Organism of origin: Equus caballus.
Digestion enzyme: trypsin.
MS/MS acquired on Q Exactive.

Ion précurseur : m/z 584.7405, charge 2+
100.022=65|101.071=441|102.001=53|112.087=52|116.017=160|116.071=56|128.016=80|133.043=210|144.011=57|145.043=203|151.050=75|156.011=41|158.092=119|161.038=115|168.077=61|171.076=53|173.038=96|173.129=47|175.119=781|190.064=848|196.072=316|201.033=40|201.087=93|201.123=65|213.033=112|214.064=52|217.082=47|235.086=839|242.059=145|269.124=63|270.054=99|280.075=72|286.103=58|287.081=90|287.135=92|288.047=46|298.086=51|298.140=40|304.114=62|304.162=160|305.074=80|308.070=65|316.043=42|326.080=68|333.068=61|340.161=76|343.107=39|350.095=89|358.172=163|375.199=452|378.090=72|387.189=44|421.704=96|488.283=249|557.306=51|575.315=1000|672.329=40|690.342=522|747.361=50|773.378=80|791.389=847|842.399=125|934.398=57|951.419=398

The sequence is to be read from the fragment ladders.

Precursor (2+) at m/z 584.7405: neutral mass 1167.466 Da.

y series (read from the C-terminus; start 19.018, water plus a proton):
y1 175.119: +156.101 = R
y2 304.162: +129.043 = E
y3 375.199: +71.037 = A
y4 488.283: +113.084 = L/I
y5 575.315: +87.032 = S
y6 690.342: +115.027 = D
y7 791.389: +101.047 = T
y8 951.419: +160.030 = C(+57.02)
Between the last y ion and the whole peptide (MH+): 217.05 = C(+57.02) with the terminal +57.02

The spectrum matches [Carbamidomethyl]-C[Carbamidomethyl]C[Carbamidomethyl]TDSLAER, whose calculated mass is 1167.465 Da. Telling L from I takes more than these masses.

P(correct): 90%
Peak annotations:
- 575.315: y5
- 190.064: a1
- 791.389: y7
- 175.119: y1
- 690.342: y6
- 375.199: y3
- 951.419: y8
- 488.283: y4
- 133.043: C(cam) immonium
- 358.172: y3-NH3
- 304.162: y2
- 158.092: y1-NH3
- 201.087: int AE
- 287.135: y2-NH3
- 350.095: a2
- 773.378: y7-H2O
- 378.090: b2
- 201.123: int SL
- 304.114: int TDS
- 286.103: int TDS-H2O
- 934.398: y8-NH3
- 112.087: R-NH3 immonium
- 557.306: y5-H2O
- 217.082: int TD
- 173.129: int SL-CO
- 387.189: y7-H2O++
- 672.329: y6-H2O